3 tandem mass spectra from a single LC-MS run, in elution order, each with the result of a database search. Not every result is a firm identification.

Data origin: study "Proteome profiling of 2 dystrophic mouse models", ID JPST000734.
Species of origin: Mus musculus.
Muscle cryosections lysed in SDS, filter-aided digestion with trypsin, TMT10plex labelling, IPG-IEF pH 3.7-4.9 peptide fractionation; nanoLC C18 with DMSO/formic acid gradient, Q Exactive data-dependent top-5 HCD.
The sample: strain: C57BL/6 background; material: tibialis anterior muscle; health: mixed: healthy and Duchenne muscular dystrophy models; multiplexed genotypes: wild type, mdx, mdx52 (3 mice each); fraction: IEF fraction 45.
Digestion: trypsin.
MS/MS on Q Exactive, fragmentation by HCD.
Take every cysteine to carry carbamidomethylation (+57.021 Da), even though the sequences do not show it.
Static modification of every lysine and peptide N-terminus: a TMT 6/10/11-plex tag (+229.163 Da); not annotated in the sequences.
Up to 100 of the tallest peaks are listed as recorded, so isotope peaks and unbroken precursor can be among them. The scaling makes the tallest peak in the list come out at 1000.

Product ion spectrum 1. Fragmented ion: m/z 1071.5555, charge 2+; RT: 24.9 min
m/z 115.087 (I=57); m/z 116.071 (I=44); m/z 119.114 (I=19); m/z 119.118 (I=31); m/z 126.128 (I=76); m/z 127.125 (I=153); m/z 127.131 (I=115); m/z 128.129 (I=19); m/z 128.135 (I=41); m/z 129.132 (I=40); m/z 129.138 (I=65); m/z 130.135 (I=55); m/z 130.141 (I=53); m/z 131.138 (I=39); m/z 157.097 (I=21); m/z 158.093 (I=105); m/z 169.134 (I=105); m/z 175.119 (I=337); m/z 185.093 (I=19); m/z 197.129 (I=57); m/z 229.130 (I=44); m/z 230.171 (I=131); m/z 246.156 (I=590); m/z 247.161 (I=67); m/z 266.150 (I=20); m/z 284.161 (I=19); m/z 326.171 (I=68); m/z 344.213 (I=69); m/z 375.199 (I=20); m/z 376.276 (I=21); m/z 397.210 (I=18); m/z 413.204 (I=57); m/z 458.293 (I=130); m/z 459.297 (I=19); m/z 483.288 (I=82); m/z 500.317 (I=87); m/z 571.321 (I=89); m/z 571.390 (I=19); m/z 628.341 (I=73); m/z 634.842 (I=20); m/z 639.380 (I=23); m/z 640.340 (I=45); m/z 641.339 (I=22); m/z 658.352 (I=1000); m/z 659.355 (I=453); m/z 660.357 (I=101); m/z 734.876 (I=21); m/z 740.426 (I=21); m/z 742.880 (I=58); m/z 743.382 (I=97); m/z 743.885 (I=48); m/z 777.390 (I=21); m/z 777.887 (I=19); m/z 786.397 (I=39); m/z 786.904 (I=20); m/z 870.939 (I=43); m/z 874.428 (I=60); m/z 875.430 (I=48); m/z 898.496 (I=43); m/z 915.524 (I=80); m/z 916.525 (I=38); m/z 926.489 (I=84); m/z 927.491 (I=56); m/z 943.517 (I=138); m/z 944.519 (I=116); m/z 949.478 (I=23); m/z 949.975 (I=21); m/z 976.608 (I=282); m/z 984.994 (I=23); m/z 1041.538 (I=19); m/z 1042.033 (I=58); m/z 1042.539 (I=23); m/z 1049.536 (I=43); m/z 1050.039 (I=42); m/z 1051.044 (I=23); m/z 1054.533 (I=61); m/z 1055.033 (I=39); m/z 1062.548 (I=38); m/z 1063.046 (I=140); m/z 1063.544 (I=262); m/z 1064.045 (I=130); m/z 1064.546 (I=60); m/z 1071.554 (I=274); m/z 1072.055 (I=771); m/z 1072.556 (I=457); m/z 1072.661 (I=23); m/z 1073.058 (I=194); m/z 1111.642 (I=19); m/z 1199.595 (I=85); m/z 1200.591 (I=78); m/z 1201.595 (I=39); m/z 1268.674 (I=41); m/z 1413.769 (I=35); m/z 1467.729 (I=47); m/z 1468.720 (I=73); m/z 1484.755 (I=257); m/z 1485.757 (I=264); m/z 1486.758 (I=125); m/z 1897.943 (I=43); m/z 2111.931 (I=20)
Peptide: NRVGTGEPVETDSPVEAR
Confidence in the match: confident
Calculated monoisotopic mass: 2141.0916 Da | Precursor error: +2.3 ppm | Residues the ladder does not order: V3-E7, P8-E10, T11-D12, P14-V15
Matched peaks:
m/z 126.128: reporter
m/z 127.125: reporter
m/z 127.131: reporter
m/z 128.129: reporter
m/z 128.135: reporter
m/z 129.132: reporter
m/z 129.138: reporter
m/z 130.135: reporter
m/z 130.141: reporter
m/z 131.138: reporter
m/z 157.097: VG internal
m/z 158.093: y1-NH3+
m/z 169.134: PV-CO internal
m/z 175.119: y1+
m/z 185.093: SP internal
m/z 197.129: PV internal
m/z 229.130: y2-NH3+
m/z 230.171: tag ion
m/z 246.156: y2+
m/z 247.161: y2+ iso1
m/z 266.150: SPV-H2O internal
m/z 284.161: SPV internal
m/z 326.171: EPV internal
m/z 344.213: b1+
m/z 375.199: y3+
m/z 397.210: PVEA internal
m/z 413.204: SPVE internal
m/z 483.288: b2-NH3+
m/z 500.317: b2+
m/z 571.321: y5+
m/z 571.390: a3+
m/z 634.842: b10++
m/z 639.380: b4-NH3+
m/z 640.340: y6-H2O+
m/z 641.339: y6-H2O+ iso1
m/z 658.352: y6+
m/z 659.355: y6+ iso1
m/z 660.357: y6+ iso2
m/z 740.426: b5-NH3+
m/z 742.880: b12++
m/z 743.382: b12++ iso1
m/z 743.885: b12++ iso2
m/z 777.390: b13-H2O++
m/z 777.887: b13-H2O++ iso1
m/z 786.397: b13++
m/z 786.904: b13++ iso1
m/z 874.428: y8+
m/z 875.430: y8+ iso1
m/z 915.524: a7+
m/z 916.525: a7+ iso1
m/z 926.489: b7-NH3+
m/z 927.491: b7-NH3+ iso1
m/z 943.517: b7+
m/z 944.519: b7+ iso1
m/z 1062.548: prec-H2O++
m/z 1063.046: prec-NH3++
m/z 1063.544: prec-NH3++ iso1
m/z 1064.045: prec-NH3++ iso2
m/z 1064.546: prec-NH3++ iso3
m/z 1071.554: prec++
m/z 1199.595: y11+
m/z 1200.591: y11+ iso1
m/z 1201.595: y11+ iso2
m/z 1268.674: b10+
m/z 1467.729: b12-NH3+
m/z 1468.720: b12-NH3+ iso1
m/z 1484.755: b12+
m/z 1485.757: b12+ iso1
m/z 1486.758: b12+ iso2

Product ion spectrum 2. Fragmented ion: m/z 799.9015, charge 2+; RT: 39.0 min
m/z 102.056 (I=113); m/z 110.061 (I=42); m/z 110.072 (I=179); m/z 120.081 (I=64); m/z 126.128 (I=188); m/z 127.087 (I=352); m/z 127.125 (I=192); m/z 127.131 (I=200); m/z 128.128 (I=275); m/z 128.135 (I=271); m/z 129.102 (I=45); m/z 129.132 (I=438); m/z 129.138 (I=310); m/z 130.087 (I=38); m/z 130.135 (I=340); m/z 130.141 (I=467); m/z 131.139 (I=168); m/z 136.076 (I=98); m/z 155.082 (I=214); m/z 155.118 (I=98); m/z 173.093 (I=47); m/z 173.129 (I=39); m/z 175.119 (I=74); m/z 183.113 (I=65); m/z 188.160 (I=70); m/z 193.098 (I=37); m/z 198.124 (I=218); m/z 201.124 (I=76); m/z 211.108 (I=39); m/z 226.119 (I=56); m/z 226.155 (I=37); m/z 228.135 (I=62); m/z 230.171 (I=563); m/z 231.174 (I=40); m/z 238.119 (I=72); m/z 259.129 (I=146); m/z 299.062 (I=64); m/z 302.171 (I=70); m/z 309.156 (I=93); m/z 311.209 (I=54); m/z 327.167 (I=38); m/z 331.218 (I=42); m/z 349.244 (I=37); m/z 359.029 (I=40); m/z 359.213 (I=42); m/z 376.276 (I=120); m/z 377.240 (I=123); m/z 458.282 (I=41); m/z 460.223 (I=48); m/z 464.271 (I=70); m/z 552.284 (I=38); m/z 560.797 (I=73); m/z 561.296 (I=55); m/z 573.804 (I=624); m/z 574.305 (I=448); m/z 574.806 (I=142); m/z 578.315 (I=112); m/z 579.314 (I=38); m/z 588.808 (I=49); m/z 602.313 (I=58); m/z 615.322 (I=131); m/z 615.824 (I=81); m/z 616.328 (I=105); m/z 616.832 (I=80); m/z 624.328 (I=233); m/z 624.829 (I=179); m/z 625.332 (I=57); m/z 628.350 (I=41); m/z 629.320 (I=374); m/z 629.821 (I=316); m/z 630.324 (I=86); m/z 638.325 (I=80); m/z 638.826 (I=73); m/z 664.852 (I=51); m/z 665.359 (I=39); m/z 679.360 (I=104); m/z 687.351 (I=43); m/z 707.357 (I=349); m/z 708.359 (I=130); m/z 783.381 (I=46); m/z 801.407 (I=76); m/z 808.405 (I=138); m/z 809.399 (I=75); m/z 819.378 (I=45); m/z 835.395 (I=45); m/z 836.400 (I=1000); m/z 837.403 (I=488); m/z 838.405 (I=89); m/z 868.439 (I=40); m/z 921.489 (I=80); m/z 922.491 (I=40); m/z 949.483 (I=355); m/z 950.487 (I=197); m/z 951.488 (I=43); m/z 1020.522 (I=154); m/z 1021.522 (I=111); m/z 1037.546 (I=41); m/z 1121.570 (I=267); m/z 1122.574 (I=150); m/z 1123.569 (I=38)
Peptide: unknown

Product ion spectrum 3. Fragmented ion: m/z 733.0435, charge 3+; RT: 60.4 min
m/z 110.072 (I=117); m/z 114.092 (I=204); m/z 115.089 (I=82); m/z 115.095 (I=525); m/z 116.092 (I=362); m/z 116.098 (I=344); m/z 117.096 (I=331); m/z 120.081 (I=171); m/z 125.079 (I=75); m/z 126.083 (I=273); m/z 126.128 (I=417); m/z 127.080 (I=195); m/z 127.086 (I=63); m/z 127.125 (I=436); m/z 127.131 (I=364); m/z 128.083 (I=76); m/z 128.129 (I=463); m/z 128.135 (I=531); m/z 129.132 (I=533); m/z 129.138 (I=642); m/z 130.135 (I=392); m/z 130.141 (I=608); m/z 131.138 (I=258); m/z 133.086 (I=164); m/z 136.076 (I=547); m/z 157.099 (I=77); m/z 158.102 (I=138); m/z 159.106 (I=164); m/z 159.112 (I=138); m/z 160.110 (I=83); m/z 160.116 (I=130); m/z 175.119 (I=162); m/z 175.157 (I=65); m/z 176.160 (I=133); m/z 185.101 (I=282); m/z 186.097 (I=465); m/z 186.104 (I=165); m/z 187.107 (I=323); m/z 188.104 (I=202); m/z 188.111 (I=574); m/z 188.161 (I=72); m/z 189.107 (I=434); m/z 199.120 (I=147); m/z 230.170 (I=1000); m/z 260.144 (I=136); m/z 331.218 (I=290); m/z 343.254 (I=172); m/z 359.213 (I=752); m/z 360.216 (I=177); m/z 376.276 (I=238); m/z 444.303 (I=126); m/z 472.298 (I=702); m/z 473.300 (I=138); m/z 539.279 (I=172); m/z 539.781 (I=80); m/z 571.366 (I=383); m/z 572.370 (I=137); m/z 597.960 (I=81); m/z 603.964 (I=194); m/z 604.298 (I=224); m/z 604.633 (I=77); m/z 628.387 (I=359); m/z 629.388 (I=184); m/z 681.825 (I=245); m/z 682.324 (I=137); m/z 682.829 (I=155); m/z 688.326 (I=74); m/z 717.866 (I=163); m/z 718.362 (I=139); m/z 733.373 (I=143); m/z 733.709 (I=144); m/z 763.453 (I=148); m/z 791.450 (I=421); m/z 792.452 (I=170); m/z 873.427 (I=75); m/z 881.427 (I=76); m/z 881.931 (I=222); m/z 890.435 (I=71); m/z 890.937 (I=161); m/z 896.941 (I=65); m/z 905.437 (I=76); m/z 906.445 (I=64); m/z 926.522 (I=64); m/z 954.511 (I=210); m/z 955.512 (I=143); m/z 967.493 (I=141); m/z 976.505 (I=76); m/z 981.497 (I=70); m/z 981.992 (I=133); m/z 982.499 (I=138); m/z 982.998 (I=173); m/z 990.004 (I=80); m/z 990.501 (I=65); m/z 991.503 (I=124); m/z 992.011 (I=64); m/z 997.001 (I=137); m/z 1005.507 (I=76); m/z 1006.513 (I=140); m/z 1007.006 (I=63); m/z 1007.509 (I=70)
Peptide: unassigned